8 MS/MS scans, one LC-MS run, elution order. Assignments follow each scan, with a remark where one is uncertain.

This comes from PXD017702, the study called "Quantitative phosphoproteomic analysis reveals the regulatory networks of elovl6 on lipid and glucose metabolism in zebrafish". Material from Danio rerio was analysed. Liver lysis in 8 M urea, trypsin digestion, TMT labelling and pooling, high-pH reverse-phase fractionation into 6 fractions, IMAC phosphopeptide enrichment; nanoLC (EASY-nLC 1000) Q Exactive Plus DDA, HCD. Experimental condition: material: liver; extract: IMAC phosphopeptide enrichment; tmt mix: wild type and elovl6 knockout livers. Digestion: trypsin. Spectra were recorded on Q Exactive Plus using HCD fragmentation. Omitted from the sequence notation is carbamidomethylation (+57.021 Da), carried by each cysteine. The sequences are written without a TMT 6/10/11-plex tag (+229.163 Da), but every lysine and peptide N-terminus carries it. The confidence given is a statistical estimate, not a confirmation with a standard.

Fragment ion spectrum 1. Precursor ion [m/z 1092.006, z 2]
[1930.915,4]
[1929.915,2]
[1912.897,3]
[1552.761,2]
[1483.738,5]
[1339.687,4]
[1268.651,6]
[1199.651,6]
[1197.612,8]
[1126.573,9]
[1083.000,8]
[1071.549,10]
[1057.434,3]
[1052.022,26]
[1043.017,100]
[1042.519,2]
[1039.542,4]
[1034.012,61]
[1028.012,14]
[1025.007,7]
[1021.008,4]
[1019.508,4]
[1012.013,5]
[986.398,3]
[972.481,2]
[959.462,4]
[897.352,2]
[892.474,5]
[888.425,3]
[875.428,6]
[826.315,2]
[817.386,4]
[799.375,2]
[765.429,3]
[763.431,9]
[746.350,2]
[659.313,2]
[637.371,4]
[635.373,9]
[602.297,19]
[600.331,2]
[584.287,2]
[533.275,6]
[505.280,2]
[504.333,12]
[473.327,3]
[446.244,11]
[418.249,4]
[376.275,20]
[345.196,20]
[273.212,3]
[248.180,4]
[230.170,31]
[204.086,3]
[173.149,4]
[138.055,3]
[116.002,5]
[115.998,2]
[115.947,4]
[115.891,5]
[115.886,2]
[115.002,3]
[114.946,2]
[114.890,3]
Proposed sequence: DTSS(+79.97)GSAAASFEQMQK
Match confidence: 0.98
Calculated mass: 2182.0019 Da
Matched intensity: 60%
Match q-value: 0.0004
Fragment assignments: 376.275 is y1; 504.333 is y2; 635.373 is y3; 763.431 is y4; 892.474 is y5; 1039.542 is y6; 1126.573 is y7; 1197.612 is y8; 1268.651 is y9; 1339.687 is y10; 1483.738 is y12; 345.196 is b1; 446.244 is b2; 533.275 is b3; 986.398 is b8; 1057.434 is b9; 1552.761 is y13-H3PO4; 602.297 is b4-H3PO4; 659.313 is b5-H3PO4; 746.350 is b6-H3PO4; 826.315 is b6-H2O; 817.386 is b7-H3PO4; 897.352 is b7-H2O; 888.425 is b8-H3PO4; 959.462 is b9-H3PO4; 418.249 is a2; 505.280 is a3; 1043.017 is p-H3PO4²⁺; 1083.000 is p-H2O²⁺; 230.170 is cleaved tag

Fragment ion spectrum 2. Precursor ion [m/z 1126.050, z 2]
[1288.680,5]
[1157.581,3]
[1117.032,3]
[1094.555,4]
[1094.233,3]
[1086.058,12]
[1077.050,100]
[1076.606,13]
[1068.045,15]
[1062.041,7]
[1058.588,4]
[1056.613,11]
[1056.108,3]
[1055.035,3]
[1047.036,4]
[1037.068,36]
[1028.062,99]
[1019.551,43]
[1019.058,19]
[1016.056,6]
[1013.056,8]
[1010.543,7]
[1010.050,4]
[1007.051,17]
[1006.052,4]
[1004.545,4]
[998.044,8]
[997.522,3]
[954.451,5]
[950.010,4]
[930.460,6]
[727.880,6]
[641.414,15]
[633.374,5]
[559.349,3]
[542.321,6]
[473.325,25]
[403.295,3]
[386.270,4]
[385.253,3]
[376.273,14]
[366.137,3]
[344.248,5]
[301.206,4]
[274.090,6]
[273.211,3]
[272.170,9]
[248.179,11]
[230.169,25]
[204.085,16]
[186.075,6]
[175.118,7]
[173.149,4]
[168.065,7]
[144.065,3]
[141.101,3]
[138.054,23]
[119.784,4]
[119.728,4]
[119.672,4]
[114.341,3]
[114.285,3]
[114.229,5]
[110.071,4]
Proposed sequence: RSS(+79.97)S(+79.97)RPDLTAVGYSLPR
Match confidence: 0.40
Alternative assignments: RS(+79.97)SS(+79.97)RPDLTAVGYSLPR [0.30]; RS(+79.97)S(+79.97)SRPDLTAVGYSLPR [0.05]; none of these [0.25]
Positional isomers that this scan does not fully resolve.
Fragment assignments under the best match: 175.118 is y1; 272.170 is y2; 385.253 is y3; 1076.606 is y10; 1288.680 is y12; 386.270 is b1; 1058.588 is y10-H2O; 542.321 is b3-H3PO4; 1077.050 is p-H3PO4²⁺; 1117.032 is p-H2O²⁺; 230.169 is cleaved tag

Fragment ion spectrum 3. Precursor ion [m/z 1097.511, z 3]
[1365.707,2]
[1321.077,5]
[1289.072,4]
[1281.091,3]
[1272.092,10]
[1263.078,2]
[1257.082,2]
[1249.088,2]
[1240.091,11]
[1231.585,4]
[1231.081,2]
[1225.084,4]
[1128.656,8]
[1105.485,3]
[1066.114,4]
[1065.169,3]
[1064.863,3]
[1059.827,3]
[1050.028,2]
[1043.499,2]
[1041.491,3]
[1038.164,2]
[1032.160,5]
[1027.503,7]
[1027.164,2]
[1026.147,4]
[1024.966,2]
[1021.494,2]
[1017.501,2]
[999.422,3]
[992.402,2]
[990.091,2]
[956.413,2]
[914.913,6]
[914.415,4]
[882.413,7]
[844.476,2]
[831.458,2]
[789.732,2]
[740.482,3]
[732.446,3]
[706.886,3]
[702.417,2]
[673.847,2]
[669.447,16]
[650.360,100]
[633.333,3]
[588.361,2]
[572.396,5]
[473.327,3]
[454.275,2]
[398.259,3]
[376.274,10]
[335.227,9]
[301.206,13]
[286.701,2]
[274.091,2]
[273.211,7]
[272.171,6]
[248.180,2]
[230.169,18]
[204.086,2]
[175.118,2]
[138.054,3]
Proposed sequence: YCM(+15.99)EYIPESRPSS(+79.97)PTAFALDPPPSPR
Match confidence: 0.65
Alternative assignments: YCM(+15.99)EYIPES(+79.97)RPSSPTAFALDPPPSPR [0.10]; YCM(+15.99)EYIPESRPS(+79.97)SPTAFALDPPPSPR [0.10]
Positional isomers that this scan does not fully resolve.
Protein match: Histidine ammonia-lyase isoform X1 (hal, A0AC58IU14)
Location: 683-708
Species: Danio rerio
Fragment assignments under the best match: 175.118 is y1; 272.171 is y2; 650.360 is y6; 1365.707 is y13; 1231.585 is y22²⁺; 992.402 is b5; 1105.485 is b6; 1321.077 is b20²⁺; 633.333 is y6-NH3; 1041.491 is b6-CH4SO; 914.415 is b13-H3PO4²⁺; 1272.092 is b20-H3PO4²⁺; 230.169 is cleaved tag; 914.913 is b13-H3PO4²⁺ 13C

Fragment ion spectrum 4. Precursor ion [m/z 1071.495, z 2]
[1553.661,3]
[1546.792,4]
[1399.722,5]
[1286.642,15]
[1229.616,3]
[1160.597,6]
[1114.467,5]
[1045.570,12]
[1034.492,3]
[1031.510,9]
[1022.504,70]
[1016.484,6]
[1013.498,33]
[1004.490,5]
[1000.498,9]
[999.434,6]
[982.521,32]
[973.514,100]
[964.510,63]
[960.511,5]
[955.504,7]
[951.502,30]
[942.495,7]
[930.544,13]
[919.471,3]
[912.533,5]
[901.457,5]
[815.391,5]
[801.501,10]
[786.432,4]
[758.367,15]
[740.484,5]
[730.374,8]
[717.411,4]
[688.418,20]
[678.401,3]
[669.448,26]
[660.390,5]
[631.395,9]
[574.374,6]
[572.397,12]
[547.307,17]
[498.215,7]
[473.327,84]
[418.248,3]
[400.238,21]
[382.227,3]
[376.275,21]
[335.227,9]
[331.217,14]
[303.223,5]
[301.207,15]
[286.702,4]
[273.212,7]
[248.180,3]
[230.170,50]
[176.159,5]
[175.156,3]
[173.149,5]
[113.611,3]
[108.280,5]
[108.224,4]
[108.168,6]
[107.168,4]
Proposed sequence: TS(+79.97)FIGS(+79.97)DDELGGTPK
Match confidence: 0.99
Calculated mass: 2140.9736 Da
Matched intensity: 50%
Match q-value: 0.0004
Protein match: Rho GTPase-activating protein 35 (arhgap35a, E7F8G5)
Location: 1195-1209
Species: Danio rerio
Fragment assignments: 376.275 is y1; 473.327 is y2; 574.374 is y3; 631.395 is y4; 688.418 is y5; 801.501 is y6; 930.544 is y7; 1045.570 is y8; 1160.597 is y9; 331.217 is b1; 498.215 is b2; 758.367 is b4; 815.391 is b5; 912.533 is y7-H2O; 1229.616 is y10-H3PO4; 1286.642 is y11-H3PO4; 1399.722 is y12-H3PO4; 1546.792 is y13-H3PO4; 400.238 is b2-H3PO4; 547.307 is b3-H3PO4; 660.390 is b4-H3PO4; 717.411 is b5-H3PO4; 999.434 is b7-H3PO4; 1114.467 is b8-H3PO4; 303.223 is a1; 730.374 is a4; 1022.504 is p-H3PO4²⁺; 230.170 is cleaved tag

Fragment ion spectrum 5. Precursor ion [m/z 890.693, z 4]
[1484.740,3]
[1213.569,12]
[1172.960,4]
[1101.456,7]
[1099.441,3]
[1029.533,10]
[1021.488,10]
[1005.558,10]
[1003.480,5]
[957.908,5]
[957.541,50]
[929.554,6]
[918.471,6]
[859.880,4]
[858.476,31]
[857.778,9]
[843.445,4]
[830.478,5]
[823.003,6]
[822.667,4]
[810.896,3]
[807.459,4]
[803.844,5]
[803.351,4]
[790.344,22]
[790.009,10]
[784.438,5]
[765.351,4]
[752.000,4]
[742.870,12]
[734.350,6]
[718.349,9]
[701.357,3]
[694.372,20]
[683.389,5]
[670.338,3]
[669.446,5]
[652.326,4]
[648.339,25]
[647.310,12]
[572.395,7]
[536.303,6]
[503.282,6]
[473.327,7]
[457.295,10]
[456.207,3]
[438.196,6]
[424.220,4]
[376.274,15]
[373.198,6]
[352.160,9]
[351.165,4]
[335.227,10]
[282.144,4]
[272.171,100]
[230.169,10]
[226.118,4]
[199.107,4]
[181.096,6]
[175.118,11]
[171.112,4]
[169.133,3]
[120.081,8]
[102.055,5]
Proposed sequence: TTSEPLVPQGS(+79.97)PPTSSLSPPSSSPTIAPYDPR
Match confidence: 0.50
Alternative assignments: TTSEPLVPQGSPPTSSLS(+79.97)PPSSSPTIAPYDPR [0.20]; TTSEPLVPQGSPPTSS(+79.97)LSPPSSSPTIAPYDPR [0.05]; TTSEPLVPQGSPPTS(+79.97)SLSPPSSSPTIAPYDPR [0.05]; none of these [0.20]
Positional isomers that this scan does not fully resolve.
Protein match: Zinc finger CCCH domain-containing protein 4 (zc3h4, E7FGZ9)
Location: 1106-1137
Species: Danio rerio
Fragment assignments under the best match: 175.118 is y1; 272.171 is y2; 647.310 is y5; 718.349 is y6; 1029.533 is y9; 1484.740 is y14; 742.870 is y14²⁺; 648.339 is b4; 858.476 is b6; 957.541 is b7; 351.165 is y6-NH3²⁺; 734.350 is y14-NH3²⁺; 830.478 is a6; 171.112 is int PT-CO; 181.096 is int PT-H2O; 199.107 is int PT; 226.118 is int PQ; 282.144 is int SPP; 456.207 is int PPSSS; 102.055 is immonium E; 230.169 is cleaved tag

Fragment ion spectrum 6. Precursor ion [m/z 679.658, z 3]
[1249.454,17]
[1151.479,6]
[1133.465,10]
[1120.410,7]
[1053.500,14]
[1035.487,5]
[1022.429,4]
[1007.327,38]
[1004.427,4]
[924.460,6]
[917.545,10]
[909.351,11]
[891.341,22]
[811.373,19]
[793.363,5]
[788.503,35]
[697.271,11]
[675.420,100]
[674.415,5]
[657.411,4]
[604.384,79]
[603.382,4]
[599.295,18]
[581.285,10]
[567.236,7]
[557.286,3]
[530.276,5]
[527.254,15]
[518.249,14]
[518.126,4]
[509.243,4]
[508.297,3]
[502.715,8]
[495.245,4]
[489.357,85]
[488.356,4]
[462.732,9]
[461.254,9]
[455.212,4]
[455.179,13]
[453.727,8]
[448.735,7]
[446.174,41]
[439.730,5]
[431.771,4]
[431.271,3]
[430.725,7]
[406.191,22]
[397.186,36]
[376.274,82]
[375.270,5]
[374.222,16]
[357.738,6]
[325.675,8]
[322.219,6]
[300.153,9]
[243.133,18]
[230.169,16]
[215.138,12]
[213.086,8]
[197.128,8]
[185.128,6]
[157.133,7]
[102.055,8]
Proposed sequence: SGSS(+79.97)S(+79.97)PDLEIADLK
Match confidence: 0.98
Calculated mass: 2035.9522 Da
Matched intensity: 62%
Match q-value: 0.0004
Fragment assignments: 376.274 is y1; 489.357 is y2; 604.384 is y3; 675.420 is y4; 788.503 is y5; 917.545 is y6; 374.222 is b2; 461.254 is b3; 1007.327 is b7; 1120.410 is b8; 1249.454 is b9; 657.411 is y4-H2O; 530.276 is b4-H3PO4; 697.271 is b5-H3PO4; 909.351 is b7-H3PO4; 1022.429 is b8-H3PO4; 1151.479 is b9-H3PO4; 157.133 is int IA-CO; 185.128 is int IA; 213.086 is int PD; 215.138 is int LE-CO; 243.133 is int LE; 300.153 is int IAD; 455.212 is int PDLE; 102.055 is immonium E; 230.169 is cleaved tag

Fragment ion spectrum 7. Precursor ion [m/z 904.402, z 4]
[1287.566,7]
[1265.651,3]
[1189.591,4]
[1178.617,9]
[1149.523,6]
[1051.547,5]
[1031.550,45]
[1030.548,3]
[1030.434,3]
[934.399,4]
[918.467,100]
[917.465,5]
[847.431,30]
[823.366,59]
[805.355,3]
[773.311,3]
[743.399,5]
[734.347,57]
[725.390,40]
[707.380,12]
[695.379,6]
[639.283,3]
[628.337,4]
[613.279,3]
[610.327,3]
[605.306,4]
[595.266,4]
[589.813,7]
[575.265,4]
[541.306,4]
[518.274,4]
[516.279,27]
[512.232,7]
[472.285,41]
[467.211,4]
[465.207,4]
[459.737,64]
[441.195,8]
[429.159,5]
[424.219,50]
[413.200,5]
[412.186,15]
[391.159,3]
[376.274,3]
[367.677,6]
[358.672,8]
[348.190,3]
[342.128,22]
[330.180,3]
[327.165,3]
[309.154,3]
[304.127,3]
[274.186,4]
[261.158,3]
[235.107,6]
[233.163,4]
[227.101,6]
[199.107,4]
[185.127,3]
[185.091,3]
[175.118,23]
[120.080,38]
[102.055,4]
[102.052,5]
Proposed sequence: SNSSELAIFSSS(+79.97)PEDVATCSSPTQPSS(+79.97)PTVR
Match confidence: 0.40
Alternative assignments: SNSSELAIFSSSPEDVATCSS(+79.97)PTQPSS(+79.97)PTVR [0.30]; SNSSELAIFSS(+79.97)SPEDVATCSSPTQPSS(+79.97)PTVR [0.10]; SNSSELAIFSSSPEDVATCS(+79.97)SPTQPSS(+79.97)PTVR [0.10]
Positional isomers that this scan does not fully resolve.
Protein match: Desmoplakin-A (dspa, A0A8M2BID5)
Location: 1763-1793
Species: Danio rerio
Fragment assignments under the best match: 175.118 is y1; 274.186 is y2; 472.285 is y4; 639.283 is y5; 823.366 is y7; 412.186 is y7²⁺; 1149.523 is y10; 575.265 is y10²⁺; 518.274 is b3; 605.306 is b4; 734.347 is b5; 847.431 is b6; 918.467 is b7; 1031.550 is b8; 1178.617 is b9; 1265.651 is b10; 541.306 is y5-H3PO4; 628.337 is y6-H3PO4; 725.390 is y7-H3PO4; 805.355 is y7-H2O; 934.399 is y8-NH3; 467.211 is y8-H2O²⁺; 1051.547 is y10-H3PO4; 185.091 is int SP; 185.127 is int LA; 199.107 is int PT; 227.101 is int PE; 233.163 is int IF-CO; 235.107 is int FS; 261.158 is int IF; 309.154 is int PTQ-H2O; 327.165 is int PTQ; 330.180 is int IFS-H2O; 342.128 is int PED; 348.190 is int IFS; 424.219 is int PTQP; 441.195 is int PEDV; 512.232 is int PEDVA; 613.279 is int PEDVAT; 102.055 is immonium E; 120.080 is immonium F

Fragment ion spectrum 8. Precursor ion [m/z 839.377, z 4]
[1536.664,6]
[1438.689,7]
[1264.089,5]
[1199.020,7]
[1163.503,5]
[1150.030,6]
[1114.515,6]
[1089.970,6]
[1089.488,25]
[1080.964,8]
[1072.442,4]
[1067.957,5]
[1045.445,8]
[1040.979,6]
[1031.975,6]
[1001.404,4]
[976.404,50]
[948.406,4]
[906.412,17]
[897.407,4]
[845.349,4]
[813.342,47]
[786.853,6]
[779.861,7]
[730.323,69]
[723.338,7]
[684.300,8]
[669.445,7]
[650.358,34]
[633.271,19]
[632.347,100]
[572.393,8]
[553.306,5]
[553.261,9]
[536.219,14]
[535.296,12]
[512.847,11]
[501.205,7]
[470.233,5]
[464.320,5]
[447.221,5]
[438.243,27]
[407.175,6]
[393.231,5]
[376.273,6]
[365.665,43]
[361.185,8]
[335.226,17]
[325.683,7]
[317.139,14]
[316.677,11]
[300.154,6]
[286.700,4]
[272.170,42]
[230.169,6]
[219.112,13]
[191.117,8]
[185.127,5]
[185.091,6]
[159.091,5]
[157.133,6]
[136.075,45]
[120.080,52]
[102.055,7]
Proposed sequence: YCMEYIPESRPSS(+79.97)PTAFALDPPPS(+79.97)PR
Match confidence: 0.80
Alternative assignments: YCMEYIPESRPS(+79.97)SPTAFALDPPPS(+79.97)PR [0.15]
Positional isomers that this scan does not fully resolve.
Protein match: Histidine ammonia-lyase isoform X1 (hal, A0AC58IU14)
Location: 683-708
Species: Danio rerio
Fragment assignments under the best match: 272.170 is y2; 536.219 is y4; 633.271 is y5; 317.139 is y5²⁺; 730.323 is y6; 365.665 is y6²⁺; 845.349 is y7; 723.338 is y13²⁺; 393.231 is b1; 553.261 is b2; 684.300 is b3; 813.342 is b4; 976.404 is b5; 1089.488 is b6; 779.861 is b10²⁺; 1089.970 is b16²⁺; 1163.503 is b17²⁺; 1199.020 is b18²⁺; 438.243 is y4-H3PO4; 535.296 is y5-H3PO4; 632.347 is y6-H3PO4; 316.677 is y6-H3PO4²⁺; 906.412 is b13-H3PO4²⁺; 1045.445 is b15-H2O²⁺; 1040.979 is b16-H3PO4²⁺; 1080.964 is b16-H2O²⁺; 1114.515 is b17-H3PO4²⁺; 1150.030 is b18-H3PO4²⁺; 1264.089 is b20-H3PO4²⁺; 948.406 is a5; 157.133 is int AL-CO; 185.091 is int PS; 185.127 is int AL; 191.117 is int AF-CO; 219.112 is int AF; 300.154 is int ALD; 447.221 is int FALD; 470.233 is int PESR; 102.055 is immonium E; 120.080 is immonium F; 136.075 is immonium Y; 230.169 is cleaved tag